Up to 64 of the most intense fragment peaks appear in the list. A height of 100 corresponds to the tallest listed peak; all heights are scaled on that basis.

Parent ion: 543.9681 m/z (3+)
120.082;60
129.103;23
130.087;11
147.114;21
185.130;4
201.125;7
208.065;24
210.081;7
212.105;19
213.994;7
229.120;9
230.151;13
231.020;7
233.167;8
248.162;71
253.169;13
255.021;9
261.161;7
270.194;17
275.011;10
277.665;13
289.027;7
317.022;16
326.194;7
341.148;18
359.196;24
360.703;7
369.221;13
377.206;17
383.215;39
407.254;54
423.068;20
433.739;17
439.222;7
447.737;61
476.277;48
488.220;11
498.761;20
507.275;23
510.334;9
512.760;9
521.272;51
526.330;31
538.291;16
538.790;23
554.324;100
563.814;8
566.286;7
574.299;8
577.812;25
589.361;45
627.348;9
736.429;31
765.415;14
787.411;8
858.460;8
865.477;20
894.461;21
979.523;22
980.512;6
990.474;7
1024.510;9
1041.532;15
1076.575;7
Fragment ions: 147.114 is y1; 248.162 is y2; 377.206 is y3; 476.277 is y4; 589.361 is y5; 736.429 is y6; 865.477 is y7; 979.523 is y8; 1076.575 is y9; 538.790 is y9++; 270.194 is b2; 407.254 is b3; 554.324 is b4; 277.665 is b4++; 326.194 is b5++; 765.415 is b6; 383.215 is b6++; 894.461 is b7; 447.737 is b7++; 1041.532 is b8; 521.272 is b8++; 577.812 is b9++; 627.348 is b10++; 129.103 is y1-H2O; 130.087 is y1-NH3; 230.151 is y2-H2O; 359.196 is y3-H2O; 253.169 is b2-NH3; 439.222 is b7-NH3++; 1024.510 is b8-NH3; 512.760 is b8-NH3++; 526.330 is a4; 538.291 is p-NH3+++; 201.125 is int VE-CO; 212.105 is int PN; 229.120 is int VE; 233.167 is int FI-CO; 261.161 is int FI; 341.148 is int PNE; 488.220 is int FPNE; 120.082 is immonium F
Sequence: IRHFPNEFIVETK (near certain, 99%)
Elemental formula: C76H116N20O20 | Error: +9.2 ppm | Intensity explained: 80% | Cleavages seen: 11 of 12 | Protein match: Integral membrane protein 2A (ITM2A, O43736) | Precursor neutral mass: 1628.882 Da | Residues whose order the peaks leave open: I1-R2

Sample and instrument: Source organism: Homo sapiens. The peptides result from digestion with trypsin. Spectra were acquired by HCD fragmentation.